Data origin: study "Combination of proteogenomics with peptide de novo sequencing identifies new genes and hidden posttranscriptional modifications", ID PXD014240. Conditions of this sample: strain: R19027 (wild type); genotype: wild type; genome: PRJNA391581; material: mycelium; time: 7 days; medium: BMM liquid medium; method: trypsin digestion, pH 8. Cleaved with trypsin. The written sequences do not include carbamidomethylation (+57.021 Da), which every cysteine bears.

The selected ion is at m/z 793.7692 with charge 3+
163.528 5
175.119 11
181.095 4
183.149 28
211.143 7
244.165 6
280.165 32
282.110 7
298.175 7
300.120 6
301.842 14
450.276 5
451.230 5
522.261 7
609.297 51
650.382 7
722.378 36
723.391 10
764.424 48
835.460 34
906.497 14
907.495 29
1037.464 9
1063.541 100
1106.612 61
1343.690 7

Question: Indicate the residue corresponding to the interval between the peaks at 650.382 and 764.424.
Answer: The two peaks differ by 114.042; this matches asparagine (N), residue mass 114.043.

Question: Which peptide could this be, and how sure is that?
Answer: PPAALSLNPSDPISLALLSAFER (99%)

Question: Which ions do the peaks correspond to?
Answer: b11 (1063.541), y10 (1106.612), y5 (609.297), b8 (764.424), y6 (722.378), y7 (835.460), internal-PIS-18 (280.165), internal-PI-28 (183.149), y8 (906.497), y1 (175.119), y4 (522.261), b7 (650.382), internal-PIS (298.175), b14-17 (1343.690), internal-PI (211.143), internal-PSD (300.120), b5 (450.276), y3 (451.230)

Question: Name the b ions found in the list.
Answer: b5, b7, b8 and b11.

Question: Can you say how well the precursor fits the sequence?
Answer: The calculated m/z is 793.7688, so the error is +0.5 ppm.

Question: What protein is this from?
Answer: Cystathionine beta-synthase (SMACR_05178, A0A8S8ZNP7), residues 42 to 64.